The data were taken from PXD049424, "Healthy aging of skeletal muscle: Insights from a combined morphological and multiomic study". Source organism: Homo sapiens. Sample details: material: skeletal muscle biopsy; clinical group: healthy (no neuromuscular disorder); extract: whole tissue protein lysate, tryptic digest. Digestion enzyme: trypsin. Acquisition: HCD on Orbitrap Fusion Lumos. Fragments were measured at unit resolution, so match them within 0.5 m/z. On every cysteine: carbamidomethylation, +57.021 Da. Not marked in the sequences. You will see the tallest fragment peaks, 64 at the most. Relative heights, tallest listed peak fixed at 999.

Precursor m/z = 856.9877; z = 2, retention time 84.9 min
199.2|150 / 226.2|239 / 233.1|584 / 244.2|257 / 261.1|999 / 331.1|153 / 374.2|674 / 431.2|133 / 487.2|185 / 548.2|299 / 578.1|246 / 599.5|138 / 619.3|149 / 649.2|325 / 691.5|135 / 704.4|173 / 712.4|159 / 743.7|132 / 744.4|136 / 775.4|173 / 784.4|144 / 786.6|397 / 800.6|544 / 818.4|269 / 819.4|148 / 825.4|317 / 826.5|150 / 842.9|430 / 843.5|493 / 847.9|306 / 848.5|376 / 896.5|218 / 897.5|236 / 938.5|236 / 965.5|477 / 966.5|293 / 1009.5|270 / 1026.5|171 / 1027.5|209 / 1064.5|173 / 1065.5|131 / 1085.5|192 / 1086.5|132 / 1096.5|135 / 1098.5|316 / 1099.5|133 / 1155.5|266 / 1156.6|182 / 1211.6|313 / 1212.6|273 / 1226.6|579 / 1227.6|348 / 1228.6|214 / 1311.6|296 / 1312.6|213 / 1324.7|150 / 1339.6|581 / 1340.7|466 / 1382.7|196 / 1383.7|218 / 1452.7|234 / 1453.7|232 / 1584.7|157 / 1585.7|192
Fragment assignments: 261.1 -> y2 +NK, 800.6 -> y7, 1026.5 -> b10, 1211.6 -> b12 +AN, 1324.7 -> b13 +L, 1452.7 -> b14 +K, 244.2 -> y2-NH3, 1382.7 -> y13-NH3, 896.5 -> b9-NH3, 1009.5 -> b10-NH3, 847.9 -> prec-H2O^2+, 1212.6 -> b12 isotope, 1453.7 -> b14 isotope
Leading candidate: ANKQTAEVALANLKNK - 70%
Measured neutral mass: 1711.961 Da